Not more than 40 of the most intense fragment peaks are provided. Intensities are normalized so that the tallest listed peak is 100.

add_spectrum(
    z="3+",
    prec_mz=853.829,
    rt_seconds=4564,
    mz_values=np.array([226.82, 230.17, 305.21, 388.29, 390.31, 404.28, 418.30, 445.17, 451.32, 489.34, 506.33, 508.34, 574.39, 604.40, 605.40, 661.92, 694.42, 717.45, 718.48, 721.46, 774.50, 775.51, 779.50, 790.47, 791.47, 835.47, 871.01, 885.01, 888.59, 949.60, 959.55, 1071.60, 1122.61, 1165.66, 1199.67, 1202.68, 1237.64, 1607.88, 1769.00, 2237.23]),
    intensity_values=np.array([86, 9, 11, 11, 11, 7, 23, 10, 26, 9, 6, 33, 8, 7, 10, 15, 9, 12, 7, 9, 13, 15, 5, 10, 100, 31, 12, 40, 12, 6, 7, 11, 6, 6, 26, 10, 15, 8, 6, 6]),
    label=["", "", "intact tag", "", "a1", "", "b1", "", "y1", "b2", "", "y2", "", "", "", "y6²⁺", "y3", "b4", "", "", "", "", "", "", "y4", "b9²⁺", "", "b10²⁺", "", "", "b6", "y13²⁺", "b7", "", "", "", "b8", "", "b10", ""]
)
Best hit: (+304.21)-IALDNQYDK(+304.21)VPWGK(+304.21)
Certainty: 99%
Calculated mass: 2558.4678 Da; Intensity explained: 55%; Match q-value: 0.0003; Protein match: o-succinylbenzoate synthase (menC, Q6MQC7); Precursor neutral mass: 2558.465 Da; Order taken from the database: L3-D4, N5-Q6

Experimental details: The sample under study is from Bdellovibrio bacteriovorus HD100. Sample conditions: strain: HD100 and K-12 MG1655; material: cell pellet; genotype: wild type; medium: Ca/HEPES buffer. Peptides were produced with trypsin as the protease. Instrument = Orbitrap Fusion Lumos.